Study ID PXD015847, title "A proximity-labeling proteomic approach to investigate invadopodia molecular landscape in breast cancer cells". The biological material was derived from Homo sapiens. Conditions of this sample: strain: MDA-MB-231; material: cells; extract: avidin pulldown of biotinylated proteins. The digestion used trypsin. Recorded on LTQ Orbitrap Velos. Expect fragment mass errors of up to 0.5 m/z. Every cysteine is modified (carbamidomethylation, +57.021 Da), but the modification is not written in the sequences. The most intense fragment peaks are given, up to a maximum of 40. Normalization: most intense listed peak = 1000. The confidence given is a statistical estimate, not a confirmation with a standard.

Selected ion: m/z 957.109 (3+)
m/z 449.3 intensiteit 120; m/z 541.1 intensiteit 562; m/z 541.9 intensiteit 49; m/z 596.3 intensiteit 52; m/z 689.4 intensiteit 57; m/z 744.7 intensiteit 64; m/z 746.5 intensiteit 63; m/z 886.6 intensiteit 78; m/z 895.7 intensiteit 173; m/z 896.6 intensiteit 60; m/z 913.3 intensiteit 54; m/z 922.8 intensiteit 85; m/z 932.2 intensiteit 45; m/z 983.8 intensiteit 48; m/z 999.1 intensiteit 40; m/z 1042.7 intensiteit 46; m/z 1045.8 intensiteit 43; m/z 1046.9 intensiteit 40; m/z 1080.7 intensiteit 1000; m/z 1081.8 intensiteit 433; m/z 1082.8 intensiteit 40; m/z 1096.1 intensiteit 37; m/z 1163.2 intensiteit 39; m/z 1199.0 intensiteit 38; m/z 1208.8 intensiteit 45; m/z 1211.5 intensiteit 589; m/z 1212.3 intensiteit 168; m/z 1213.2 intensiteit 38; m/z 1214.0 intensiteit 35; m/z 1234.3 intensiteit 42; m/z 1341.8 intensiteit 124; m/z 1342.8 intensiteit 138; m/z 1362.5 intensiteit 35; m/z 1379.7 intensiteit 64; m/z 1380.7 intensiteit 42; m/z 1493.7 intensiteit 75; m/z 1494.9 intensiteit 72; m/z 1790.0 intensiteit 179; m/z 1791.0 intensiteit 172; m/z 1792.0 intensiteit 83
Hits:
#1 DFGEPGPSSGNGGGYGGPAQPPAAAQAAQQK 0.90
PTMs: none
Elemental formula: C122H181N37O44
Monoisotopic mass: 2868.3063 Da
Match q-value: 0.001
Protein match: Fos-related antigen 1 (FOSL1, P15407)
Organism: Homo sapiens
Observed mass: 2868.305 Da
Marked peaks:
744.7: y7+
886.6: y9+
1080.7: y11+
541.1: y11++
1208.8: y12+
913.3: y20++
1211.5: y27++
449.3: b4+
1379.7: b15+
1493.7: b17+
1790.0: b20+
895.7: b20++
1199.0: b27++
1234.3: b28++
1081.8: y11+ iso1
1380.7: b15+ iso1
1494.9: b17+ iso1
1791.0: b20+ iso1